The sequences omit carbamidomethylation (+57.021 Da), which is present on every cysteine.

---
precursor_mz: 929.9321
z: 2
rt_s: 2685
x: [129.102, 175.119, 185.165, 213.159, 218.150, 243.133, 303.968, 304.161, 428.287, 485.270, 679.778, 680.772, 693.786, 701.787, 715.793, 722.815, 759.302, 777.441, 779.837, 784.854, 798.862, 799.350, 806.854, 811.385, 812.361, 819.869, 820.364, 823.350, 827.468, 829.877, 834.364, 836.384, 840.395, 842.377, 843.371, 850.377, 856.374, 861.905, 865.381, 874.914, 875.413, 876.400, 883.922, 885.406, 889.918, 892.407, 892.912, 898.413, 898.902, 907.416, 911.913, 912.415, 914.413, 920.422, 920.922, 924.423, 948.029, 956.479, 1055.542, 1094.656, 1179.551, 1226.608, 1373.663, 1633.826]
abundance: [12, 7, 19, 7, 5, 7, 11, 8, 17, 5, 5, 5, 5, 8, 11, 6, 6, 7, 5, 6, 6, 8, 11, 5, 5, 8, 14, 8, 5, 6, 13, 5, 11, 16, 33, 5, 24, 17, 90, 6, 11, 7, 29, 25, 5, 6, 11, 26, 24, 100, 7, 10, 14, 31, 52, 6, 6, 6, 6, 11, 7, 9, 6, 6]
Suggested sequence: NQENFSSVLYKENMR (60%); or DEFSHQVQEWNRQR (10%); or none of these (30%)
More than one peptide fits the precursor and some of the fragments.
Measured neutral mass: 1857.850 Da
What each peak is under the best match: 175.119 -> y1, 834.364 -> b14-NH3++, 840.395 -> y6, 920.922 -> prec-H2O++, 1226.608 -> y10, 1373.663 -> y11

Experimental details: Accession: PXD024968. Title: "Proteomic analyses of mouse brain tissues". The sample comes from Mus musculus. Digestion: trypsin. Instrument used: Q Exactive HF. Fragmentation used: HCD.